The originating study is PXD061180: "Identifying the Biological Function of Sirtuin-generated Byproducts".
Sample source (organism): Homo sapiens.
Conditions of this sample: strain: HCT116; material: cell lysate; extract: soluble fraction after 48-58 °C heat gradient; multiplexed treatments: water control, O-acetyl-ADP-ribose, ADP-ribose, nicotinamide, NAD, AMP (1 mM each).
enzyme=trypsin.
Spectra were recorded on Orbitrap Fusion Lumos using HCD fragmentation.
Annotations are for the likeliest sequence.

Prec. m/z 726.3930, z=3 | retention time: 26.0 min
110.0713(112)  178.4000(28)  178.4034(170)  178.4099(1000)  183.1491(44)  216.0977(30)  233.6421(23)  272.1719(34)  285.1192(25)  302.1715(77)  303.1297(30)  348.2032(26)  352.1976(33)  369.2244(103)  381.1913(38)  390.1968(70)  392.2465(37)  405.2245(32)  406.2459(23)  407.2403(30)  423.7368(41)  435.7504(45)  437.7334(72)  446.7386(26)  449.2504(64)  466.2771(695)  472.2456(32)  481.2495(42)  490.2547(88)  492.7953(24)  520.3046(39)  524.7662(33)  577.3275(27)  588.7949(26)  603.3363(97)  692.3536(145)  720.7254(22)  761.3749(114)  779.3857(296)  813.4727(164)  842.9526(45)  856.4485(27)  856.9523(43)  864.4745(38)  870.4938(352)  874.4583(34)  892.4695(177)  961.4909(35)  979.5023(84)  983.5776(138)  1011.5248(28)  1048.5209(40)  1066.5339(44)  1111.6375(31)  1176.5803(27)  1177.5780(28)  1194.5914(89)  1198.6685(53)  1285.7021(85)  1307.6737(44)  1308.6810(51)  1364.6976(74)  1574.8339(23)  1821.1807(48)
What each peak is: {"272.17": "y2+ +PR", "369.22": "y3+ +P", "466.28": "y4+ +P", "233.64": "y4++", "603.34": "y5+ +H", "302.17": "y5++", "813.47": "y7+ +PI", "407.24": "y7++", "870.49": "y8+ +G", "435.75": "y8++", "983.58": "y9+ +L", "1111.64": "y10+ +Q", "1198.67": "y11+ +S", "1285.70": "y12+ +S", "392.25": "b1+ +(tmtpro)-S", "520.30": "b2+ +Q", "577.33": "b3+ +G", "692.35": "b4+ +D", "779.39": "b5+ +S", "892.47": "b6+ +I", "979.50": "b7+ +S", "1066.53": "b8+ +S", "1194.59": "b9+ +Q", "1307.67": "b10+ +L", "1364.70": "b11+ +G", "1574.83": "b13+ +PI", "856.45": "b14++ +H", "352.20": "y3-NH3+", "449.25": "y4-NH3+", "761.37": "b5-H2O+", "874.46": "b6-H2O+", "961.49": "b7-H2O+", "1048.52": "b8-H2O+", "1176.58": "b9-H2O+", "864.47": "a6+", "216.10": "int SQ", "285.12": "int SSQ-H2O", "303.13": "int SSQ", "348.20": "int PIH", "405.22": "int GPIH", "110.07": "imm H", "856.95": "b14++ 13C", "1177.58": "b9-H2O+ 13C", "1308.68": "b10+ 13C"}
Peptide: (tmtpro)-SQGDSISSQLGPIHPPPR [secure, 99%]
Precursor mass error: +0.5 ppm | Matched intensity: 67% | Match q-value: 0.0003 | Taxon: Homo sapiens